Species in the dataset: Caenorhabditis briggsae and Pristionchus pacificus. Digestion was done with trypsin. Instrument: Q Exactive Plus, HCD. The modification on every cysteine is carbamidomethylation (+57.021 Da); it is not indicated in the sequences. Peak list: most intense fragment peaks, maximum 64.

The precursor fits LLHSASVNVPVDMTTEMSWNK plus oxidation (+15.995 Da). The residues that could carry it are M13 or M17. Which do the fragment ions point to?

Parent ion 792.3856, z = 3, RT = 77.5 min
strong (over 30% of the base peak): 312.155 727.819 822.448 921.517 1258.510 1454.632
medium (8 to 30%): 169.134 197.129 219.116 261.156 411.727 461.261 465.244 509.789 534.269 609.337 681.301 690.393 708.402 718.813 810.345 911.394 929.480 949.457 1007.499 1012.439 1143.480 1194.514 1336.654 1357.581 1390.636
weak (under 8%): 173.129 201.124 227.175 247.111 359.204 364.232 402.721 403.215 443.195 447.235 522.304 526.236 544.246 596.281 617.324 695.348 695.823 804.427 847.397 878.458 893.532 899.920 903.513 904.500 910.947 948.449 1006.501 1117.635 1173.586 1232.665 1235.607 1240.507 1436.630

M17 accounts for y6 at 810.345, y7 at 911.394 and y8 at 1012.439, which M13 cannot do. The site is M17: LLHSASVNVPVDMTTEM[Oxidation]SWNK.

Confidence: confident, 99%
Explained peaks: int(VP-CO) 169.134, int(VP) 197.129, b2 227.175, y2 261.156, int(PVD) 312.155, b3 364.232, b8-H2O++ 402.721, b8-NH3++ 403.215, b8++ 411.727, int(PVDM) 443.195, y3 447.235, b9++ 461.261, b10++ 509.789, b5 522.304, y4 534.269, int(PVDMT) 544.246, b6 609.337, y5 681.301, b7-H2O 690.393, y12-CH4SO++ 695.823, b7 708.402, y12-H2O++ 718.813, y12++ 727.819, b8-H2O 804.427, y6 810.345, b8 822.448, y7-CH4SO 847.397, b9-H2O 903.513, b9-NH3 904.500, y7 911.394, b9 921.517, y8-CH4SO 948.449, y8 1012.439, b11 1117.635, y9 1143.480, y10-CH4SO 1194.514, b12 1232.665, y10-H2O 1240.507, y10 1258.510, y11 1357.581, y12-CH4SO 1390.636, y12-H2O 1436.630, y12 1454.632